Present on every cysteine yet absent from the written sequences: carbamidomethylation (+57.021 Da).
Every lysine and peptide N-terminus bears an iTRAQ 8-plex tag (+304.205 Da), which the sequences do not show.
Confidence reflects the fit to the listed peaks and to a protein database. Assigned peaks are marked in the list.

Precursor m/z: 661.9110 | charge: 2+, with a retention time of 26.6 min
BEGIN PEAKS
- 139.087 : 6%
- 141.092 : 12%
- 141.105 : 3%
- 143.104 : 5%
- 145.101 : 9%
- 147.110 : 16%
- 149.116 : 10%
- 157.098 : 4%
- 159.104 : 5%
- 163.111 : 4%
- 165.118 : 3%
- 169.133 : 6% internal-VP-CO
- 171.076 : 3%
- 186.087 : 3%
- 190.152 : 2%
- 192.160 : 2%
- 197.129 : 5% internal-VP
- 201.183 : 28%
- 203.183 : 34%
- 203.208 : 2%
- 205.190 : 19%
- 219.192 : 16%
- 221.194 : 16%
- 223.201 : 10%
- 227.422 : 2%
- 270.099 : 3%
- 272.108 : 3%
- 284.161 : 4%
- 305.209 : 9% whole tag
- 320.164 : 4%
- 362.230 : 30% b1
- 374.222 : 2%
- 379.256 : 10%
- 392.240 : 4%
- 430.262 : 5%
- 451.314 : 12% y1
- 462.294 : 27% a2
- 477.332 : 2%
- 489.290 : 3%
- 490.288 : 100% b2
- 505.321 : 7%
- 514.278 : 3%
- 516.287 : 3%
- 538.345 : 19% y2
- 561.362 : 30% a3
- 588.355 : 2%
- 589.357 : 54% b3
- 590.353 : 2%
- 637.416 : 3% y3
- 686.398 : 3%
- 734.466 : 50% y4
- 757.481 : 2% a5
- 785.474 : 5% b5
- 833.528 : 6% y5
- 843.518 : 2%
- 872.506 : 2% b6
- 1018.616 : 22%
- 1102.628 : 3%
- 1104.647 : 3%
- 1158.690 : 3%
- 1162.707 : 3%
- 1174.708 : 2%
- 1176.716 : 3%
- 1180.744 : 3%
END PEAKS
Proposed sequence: GQVPVSK (99%)
Molecular formula: C45[13C]14H103N15[15N]2O16 | Monoisotopic mass: 1321.8179 Da | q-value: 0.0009 | Observed mass: 1321.807 Da | Order taken from the database: none

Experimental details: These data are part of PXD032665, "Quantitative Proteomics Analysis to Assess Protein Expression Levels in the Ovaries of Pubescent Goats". Organism(s): Capra hircus. Experimental condition: strain: Anhui white goat; material: ovary; itraq mix: prepubertal and pubertal ovaries. Protease for the digest: trypsin. Mass spectrometer used: Q Exactive HF.